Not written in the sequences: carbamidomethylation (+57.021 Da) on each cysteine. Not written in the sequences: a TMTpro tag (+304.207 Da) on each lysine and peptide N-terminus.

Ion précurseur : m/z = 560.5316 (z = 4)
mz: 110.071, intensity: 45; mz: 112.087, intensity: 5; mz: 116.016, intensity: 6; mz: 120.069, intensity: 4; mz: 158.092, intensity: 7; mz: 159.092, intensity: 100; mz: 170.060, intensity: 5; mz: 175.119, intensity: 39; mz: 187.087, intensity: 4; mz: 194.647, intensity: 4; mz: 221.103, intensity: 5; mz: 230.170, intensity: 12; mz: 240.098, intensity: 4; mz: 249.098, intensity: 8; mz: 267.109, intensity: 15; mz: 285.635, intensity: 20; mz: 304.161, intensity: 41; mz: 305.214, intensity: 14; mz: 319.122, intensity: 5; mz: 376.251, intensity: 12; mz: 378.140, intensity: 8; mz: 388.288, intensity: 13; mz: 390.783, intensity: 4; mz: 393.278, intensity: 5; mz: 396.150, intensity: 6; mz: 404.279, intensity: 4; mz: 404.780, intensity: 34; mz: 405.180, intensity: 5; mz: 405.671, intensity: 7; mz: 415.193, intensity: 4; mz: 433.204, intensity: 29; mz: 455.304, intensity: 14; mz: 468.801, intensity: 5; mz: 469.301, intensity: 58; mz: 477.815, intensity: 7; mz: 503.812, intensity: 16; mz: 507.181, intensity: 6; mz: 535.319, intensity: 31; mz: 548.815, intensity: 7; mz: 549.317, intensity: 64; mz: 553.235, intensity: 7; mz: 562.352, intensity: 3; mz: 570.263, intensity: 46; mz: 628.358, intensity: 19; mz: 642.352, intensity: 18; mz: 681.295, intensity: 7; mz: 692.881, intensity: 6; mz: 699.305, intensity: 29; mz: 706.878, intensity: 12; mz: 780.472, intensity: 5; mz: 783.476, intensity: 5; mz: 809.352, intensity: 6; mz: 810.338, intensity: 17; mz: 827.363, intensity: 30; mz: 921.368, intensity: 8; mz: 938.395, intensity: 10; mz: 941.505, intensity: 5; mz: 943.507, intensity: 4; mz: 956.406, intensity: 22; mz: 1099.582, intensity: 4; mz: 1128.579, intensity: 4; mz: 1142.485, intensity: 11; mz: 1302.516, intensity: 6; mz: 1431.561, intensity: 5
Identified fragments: 159.092: Imm-W, 549.317: b4^2, 469.301: b3^2, 570.263: y4, 110.071: Imm-H, 304.161: y2, 175.119: y1, 404.780: b2^2, 827.363: y6, 433.204: y3, 699.305: y5, 956.406: y7, 285.635: y4^2, 642.352: b5^2, 810.338: y6-17, 267.109: EH internal, 305.214: cleaved tag, 376.251: b1, 706.878: b6^2, 1142.485: y8, 938.395: y7-18, 378.140: EHE-18 internal, 249.098: EH-18 internal, 405.671: y6-17^2, 681.295: y5-18, 553.235: y4-17, 158.092: y1-17, 1302.516: y9, 809.352: y6-18, 396.150: EHE internal, 112.087: Imm-R-17, 405.180: y6-18^2, 1431.561: y10, 415.193: y3-18, 562.352: KE internal
Peptide call: AKECWEQEHEER
Probability: 0.99
Also possible: none
Elemental formula: C83[13C]14H149N23[15N]4O31S; Monoisotopic mass: 2238.0985 Da; Precursor mass error: -0.5 ppm; Backbone bonds with an ion: 11 of 11; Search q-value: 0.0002; Observed mass: 2238.097 Da; Residues the ladder does not order: none

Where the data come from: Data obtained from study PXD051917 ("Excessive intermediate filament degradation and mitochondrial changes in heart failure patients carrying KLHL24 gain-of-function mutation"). Source organism: Homo sapiens. Peptides were produced with trypsin as the protease. How were the spectra acquired? On Orbitrap Exploris 480, using HCD.